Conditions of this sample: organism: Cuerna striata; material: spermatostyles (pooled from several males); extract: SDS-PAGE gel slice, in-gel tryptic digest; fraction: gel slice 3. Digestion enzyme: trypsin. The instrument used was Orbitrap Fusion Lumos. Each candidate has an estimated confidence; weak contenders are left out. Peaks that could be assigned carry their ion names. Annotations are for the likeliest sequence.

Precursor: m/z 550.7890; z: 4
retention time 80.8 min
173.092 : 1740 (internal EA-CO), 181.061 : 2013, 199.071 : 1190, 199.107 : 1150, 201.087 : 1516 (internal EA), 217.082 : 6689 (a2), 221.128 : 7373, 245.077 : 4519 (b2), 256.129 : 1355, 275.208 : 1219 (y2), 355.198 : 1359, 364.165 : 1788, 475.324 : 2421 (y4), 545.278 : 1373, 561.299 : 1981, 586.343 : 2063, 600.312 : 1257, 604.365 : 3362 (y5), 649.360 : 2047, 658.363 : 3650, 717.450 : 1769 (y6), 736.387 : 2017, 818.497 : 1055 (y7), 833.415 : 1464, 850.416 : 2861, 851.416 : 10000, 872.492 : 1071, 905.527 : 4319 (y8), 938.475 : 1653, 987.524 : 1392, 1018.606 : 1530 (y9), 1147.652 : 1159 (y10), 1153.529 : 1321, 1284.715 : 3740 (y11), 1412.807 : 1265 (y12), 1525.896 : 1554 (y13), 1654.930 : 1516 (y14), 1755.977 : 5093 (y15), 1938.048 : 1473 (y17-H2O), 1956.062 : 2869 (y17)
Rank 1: DEAETELKHELSTLESLKK (prob. 99%)
Formula: C94H158N24O36
Monoisotopic mass: 2199.1271 Da
Error: -0.1 ppm
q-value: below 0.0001
Residues whose order the peaks leave open: D1-E2, A3-E4, S16-L17